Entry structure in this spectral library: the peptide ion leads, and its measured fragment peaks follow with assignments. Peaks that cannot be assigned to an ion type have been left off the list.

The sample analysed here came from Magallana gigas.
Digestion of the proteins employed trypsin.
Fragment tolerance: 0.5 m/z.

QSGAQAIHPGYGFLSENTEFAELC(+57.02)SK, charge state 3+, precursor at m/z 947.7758
1414.63: 0.30 (y(12)); 1327.63: 0.19 (y(11)); 1313.43: 0.21 (y(24)^2+); 1249.68: 0.20 (y(22)^2+); 1198.57: 0.30 (y(10));
1185.58: 0.31 (y(21)^2+); 1093.68: 0.79 (y(19)^2+); 1084.60: 0.50 (y(9)); 1025.15: 1.00 (y(18)^2+); 984.50: 0.21 (y(8) isotope);
983.50: 0.41 (y(8)); 930.17: 0.72 (b(18)^2+); 854.33: 0.43 (y(7)); 822.57: 0.24 (b(16)^2+); 813.39: 0.29 (b(16)-18^2+);
775.42: 0.31 (b(8)-18); 707.37: 0.17 (y(6)); 705.53: 0.23 (b(14)-18^2+); 639.23: 0.20 (b(7)-17); 636.32: 0.30 (y(5));
526.21: 0.26 (b(6)-17); 507.27: 0.21 (y(4))
Confidence in the match: confident